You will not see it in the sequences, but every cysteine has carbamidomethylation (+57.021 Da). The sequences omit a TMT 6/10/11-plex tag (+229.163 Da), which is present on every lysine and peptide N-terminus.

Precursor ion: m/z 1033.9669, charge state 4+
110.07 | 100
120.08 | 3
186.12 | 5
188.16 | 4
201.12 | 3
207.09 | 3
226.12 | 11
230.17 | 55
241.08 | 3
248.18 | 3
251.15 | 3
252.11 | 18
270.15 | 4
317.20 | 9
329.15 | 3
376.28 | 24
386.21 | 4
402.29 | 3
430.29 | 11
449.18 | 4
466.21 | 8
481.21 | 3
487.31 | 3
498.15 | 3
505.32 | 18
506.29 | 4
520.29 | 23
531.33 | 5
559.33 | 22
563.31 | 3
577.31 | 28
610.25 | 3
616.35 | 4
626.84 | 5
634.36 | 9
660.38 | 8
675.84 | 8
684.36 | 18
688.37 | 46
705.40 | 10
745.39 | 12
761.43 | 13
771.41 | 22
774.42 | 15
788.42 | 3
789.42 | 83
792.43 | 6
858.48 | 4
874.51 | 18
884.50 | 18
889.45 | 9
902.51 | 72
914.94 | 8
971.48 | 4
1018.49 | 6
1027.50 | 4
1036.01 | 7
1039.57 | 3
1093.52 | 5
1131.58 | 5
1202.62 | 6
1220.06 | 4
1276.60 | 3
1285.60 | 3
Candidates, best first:
- SLEETLHNVDLSS(+79.97)DDELPRDEEALEDS(+79.97)AEEK 0.50
- SLEETLHNVDLS(+79.97)SDDELPRDEEALEDS(+79.97)AEEK 0.45
Localization is not certain.
Species: Mus musculus
Observed mass: 4131.838 Da
Peak identities for the first candidate:
110.07 | 100 <imm(H)>
120.08 | 3 <?>
186.12 | 5 <?>
188.16 | 4 <?>
201.12 | 3 <int(LS)>
207.09 | 3 <?>
226.12 | 11 <?>
230.17 | 55 <whole tag>
241.08 | 3 <?>
248.18 | 3 <?>
251.15 | 3 <int(LH)>
252.11 | 18 <int(HN)>
270.15 | 4 <?>
317.20 | 9 <b1>
329.15 | 3 <int(NVD)>
376.28 | 24 <y1>
386.21 | 4 <?>
402.29 | 3 <a2>
430.29 | 11 <b2>
449.18 | 4 <?>
466.21 | 8 <int(HNVD)>
481.21 | 3 <?>
487.31 | 3 <y2-18>
498.15 | 3 <?>
505.32 | 18 <y2>
506.29 | 4 <?>
520.29 | 23 <b7^2>
531.33 | 5 <a3>
559.33 | 22 <b3>
563.31 | 3 <?>
577.31 | 28 <b8^2>
610.25 | 3 <?>
616.35 | 4 <y3-18>
626.84 | 5 <b9^2>
634.36 | 9 <y3>
660.38 | 8 <a4>
675.84 | 8 <b10-17^2>
684.36 | 18 <b10^2>
688.37 | 46 <b4>
705.40 | 10 <y4>
745.39 | 12 <?>
761.43 | 13 <a5>
771.41 | 22 <b5-18>
774.42 | 15 <y5-98>
788.42 | 3 <?>
789.42 | 83 <b5>
792.43 | 6 <?>
858.48 | 4 <?>
874.51 | 18 <a6>
884.50 | 18 <b6-18>
889.45 | 9 <y6-98>
902.51 | 72 <b6>
914.94 | 8 <y14-98^2>
971.48 | 4 <y15-98^2>
1018.49 | 6 <y7-98>
1027.50 | 4 <?>
1036.01 | 7 <y16-98^2>
1039.57 | 3 <b7>
1093.52 | 5 <y17-98^2>
1131.58 | 5 <y8-98>
1202.62 | 6 <y9-98>
1220.06 | 4 <?>
1276.60 | 3 <?>
1285.60 | 3 <?>

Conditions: The sample originates from Mus musculus. Sample conditions: strain: C57BL/6J; material: pancreatic islets.